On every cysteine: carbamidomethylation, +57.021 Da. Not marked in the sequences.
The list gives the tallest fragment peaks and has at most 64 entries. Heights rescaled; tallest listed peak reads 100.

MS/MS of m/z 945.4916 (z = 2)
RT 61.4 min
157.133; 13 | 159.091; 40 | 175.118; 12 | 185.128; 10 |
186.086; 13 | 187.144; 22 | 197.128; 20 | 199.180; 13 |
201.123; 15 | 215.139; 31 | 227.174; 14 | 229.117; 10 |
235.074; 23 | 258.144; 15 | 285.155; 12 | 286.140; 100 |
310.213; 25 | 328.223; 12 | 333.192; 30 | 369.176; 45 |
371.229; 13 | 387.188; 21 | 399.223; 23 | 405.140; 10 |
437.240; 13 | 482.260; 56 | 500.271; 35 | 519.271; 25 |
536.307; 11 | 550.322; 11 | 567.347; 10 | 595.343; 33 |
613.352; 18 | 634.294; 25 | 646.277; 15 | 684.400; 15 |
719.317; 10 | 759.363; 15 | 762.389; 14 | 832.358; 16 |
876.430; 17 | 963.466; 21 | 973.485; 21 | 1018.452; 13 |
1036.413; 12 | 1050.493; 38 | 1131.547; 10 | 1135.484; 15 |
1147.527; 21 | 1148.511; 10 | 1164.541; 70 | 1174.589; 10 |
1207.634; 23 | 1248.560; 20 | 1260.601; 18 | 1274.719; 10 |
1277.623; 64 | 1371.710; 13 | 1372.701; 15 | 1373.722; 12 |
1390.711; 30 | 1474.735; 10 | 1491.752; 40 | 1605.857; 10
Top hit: GDILTLLNSSNKDWWK (0.99)
PTMs: none
Molecular formula: C86H132N22O26
Calculated mass: 1888.9683 Da
Precursor error: +0.2 ppm
Share of listed intensity explained: 68%
Precursor neutral mass: 1888.969 Da
Order not fixed by the main ion series: G1-I3, W15-K16
Labelled peaks: 286.140 (b3+), 1164.541 (y9+), 1277.623 (y10+), 482.260 (b5-H2O+), 159.091 (W immonium), 1491.752 (y12+), 1050.493 (y8+), 500.271 (b5+), 595.343 (b6-H2O+), 215.139 (int LT), 333.192 (y2+), 1390.711 (y11+), 519.271 (y3+), 310.213 (int ILT-H2O), 634.294 (y4+), 399.223 (b4+), 187.144 (int LT-CO), 963.466 (y7+), 1147.527 (y9-NH3+), 197.128 (int LT-H2O), 1260.601 (y10-NH3+), 613.352 (b6+), 876.430 (y6+), 201.123 (int DI-CO), 1372.701 (y11-H2O+), 258.144 (a3+), 227.174 (int IL), 762.389 (y5+), 371.229 (a4+), 1371.710 (b13+), 199.180 (int IL-CO), 328.223 (int ILT), 229.117 (int DI), 1474.735 (y12-NH3+)

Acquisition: Recorded for this sample: organism: Meandrina meandrites; material: coral nubbin (tissue with skeleton). The digest was prepared with trypsin. These spectra were measured on Orbitrap Fusion Lumos.